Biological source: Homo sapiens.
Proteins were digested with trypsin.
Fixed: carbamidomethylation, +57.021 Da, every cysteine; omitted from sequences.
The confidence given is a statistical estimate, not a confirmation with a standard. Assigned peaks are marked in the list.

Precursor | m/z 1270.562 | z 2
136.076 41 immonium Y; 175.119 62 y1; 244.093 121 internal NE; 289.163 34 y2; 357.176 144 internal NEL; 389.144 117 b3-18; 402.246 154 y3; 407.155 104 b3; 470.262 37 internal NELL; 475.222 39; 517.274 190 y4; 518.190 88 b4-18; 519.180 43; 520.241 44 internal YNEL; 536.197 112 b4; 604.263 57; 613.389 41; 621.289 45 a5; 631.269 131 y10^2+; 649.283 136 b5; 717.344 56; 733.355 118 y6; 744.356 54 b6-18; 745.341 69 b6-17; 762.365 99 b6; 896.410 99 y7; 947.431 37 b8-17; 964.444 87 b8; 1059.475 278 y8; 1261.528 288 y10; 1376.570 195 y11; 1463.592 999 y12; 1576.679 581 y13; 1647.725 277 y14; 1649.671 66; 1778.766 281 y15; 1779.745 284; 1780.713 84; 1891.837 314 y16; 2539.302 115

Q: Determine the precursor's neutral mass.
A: 2539.109 Da; that is (m/z − 1.00728) times 2.

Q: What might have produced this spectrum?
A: EYNELLMAISDSDYYTDDINR, probability 99%